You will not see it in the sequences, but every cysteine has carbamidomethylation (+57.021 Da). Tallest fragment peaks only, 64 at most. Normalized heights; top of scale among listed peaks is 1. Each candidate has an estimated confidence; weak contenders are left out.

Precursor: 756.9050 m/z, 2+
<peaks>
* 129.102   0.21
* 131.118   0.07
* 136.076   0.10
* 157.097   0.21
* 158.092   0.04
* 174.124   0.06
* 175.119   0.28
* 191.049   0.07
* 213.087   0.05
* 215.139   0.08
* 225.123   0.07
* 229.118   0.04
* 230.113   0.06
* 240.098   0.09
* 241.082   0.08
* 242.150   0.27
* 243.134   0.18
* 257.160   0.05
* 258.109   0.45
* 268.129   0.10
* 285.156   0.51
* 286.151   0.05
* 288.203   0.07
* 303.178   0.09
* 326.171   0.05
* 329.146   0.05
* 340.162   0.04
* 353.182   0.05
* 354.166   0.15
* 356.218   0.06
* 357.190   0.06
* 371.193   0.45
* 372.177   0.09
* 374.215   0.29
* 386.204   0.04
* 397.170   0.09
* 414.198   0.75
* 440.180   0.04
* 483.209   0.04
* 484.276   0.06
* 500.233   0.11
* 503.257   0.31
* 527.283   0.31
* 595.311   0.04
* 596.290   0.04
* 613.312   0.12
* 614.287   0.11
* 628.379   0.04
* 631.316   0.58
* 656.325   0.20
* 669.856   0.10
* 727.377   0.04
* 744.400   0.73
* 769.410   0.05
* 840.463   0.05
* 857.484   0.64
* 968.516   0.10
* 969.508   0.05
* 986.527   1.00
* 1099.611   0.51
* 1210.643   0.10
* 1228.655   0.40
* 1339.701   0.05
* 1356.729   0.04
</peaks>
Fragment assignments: 175.119 [y1 +R] | 303.178 [y2 +Q] | 374.215 [y3 +A] | 503.257 [y4 +E] | 631.316 [y5 +Q] | 744.400 [y6 +L] | 857.484 [y7 +L] | 986.527 [y8 +E] | 1099.611 [y9 +L] | 1228.655 [y10 +E] | 157.097 [b1 +[Carbamyl]-L] | 285.156 [b2 +Q] | 414.198 [b3 +E] | 527.283 [b4 +L] | 656.325 [b5 +E] | 769.410 [b6 +L] | 158.092 [y1-NH3] | 286.151 [y2-NH3] | 357.190 [y3-NH3] | 613.312 [y5-H2O] | 614.287 [y5-NH3] | 727.377 [y6-NH3] | 840.463 [y7-NH3] | 968.516 [y8-H2O] | 969.508 [y8-NH3] | 669.856 [y11-H2O(2+)] | 268.129 [b2-NH3] | 397.170 [b3-NH3] | 129.102 [a1] | 257.160 [a2] | 386.204 [a3] | 215.139 [int EL-CO] | 225.123 [int EL-H2O] | 230.113 [int QE-CO] | 240.098 [int QE-H2O] | 242.150 [int LQ] | 243.134 [int EL] | 258.109 [int QE] | 329.146 [int QEA] | 353.182 [int QEL-H2O] | 354.166 [int ELE-H2O] | 356.218 [int LEL] | 371.193 [int QEL] | 372.177 [int ELE] | 484.276 [int ELLQ] | 500.233 [int QELE]
Assignment: [Carbamyl]-LQELELLQEAQR
Match confidence: 0.99
Modified residues: carbamylation on the N-terminus
Calculated monoisotopic mass: 1511.7944 Da
Cleavages seen: 11 of 11
Source protein: Differentially expressed in FDCP 6 homolog (DEF6, Q9H4E7)
Organism: Homo sapiens
Precursor neutral mass: 1511.795 Da

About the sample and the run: The specimen is from Homo sapiens. Conditions of this sample: clinical group: histologically normal; time: adult; material: monocytes; extract: basic reversed-phase peptide fractionation; method: basic reversed-phase fractionation, LTQ Orbitrap Elite; fraction: 09. Protease for the digest: trypsin. MS/MS fragmentation: HCD.